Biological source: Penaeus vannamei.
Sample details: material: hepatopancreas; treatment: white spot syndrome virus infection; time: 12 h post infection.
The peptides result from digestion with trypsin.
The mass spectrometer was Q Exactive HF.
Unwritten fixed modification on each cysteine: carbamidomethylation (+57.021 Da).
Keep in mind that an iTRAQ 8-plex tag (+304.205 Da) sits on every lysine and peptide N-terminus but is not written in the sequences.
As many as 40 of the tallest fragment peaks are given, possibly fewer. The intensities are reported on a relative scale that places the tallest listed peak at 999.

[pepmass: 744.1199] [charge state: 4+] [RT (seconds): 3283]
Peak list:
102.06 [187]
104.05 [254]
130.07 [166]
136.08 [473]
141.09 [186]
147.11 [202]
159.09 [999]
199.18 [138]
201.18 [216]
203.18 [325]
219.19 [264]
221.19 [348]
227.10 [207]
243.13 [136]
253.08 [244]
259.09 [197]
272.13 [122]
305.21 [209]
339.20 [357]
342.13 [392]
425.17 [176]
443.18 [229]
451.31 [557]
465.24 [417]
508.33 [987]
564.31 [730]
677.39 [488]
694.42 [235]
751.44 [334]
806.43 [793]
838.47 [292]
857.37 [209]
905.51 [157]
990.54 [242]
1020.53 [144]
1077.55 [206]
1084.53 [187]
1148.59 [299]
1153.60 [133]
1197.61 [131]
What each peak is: 451.31 y1 +K; 508.33 y2 +G; 694.42 y3 +W; 751.44 y4 +G; 838.47 y5 +S; 1084.53 y7 +DM; 1197.61 y8 +L; 465.24 b1 +C; 564.31 b2 +V; 677.39 b3 +L; 806.43 b4 +E; 905.51 b5 +V; 1020.53 b6 +D; 1077.55 b7 +G; 1148.59 b8 +A; 339.20 y3-NH3++; 227.10 int PE; 243.13 int LE; 342.13 int PED; 102.06 imm E; 104.05 imm M; 159.09 imm W
Candidate: CVLEVDGAPEDTWLDMSGWGK
Reliability: firm, 99%
Modifications: only the fixed ones
Measured neutral mass: 2972.450 Da
Stretches of unproven order: P9-W13, D15-M16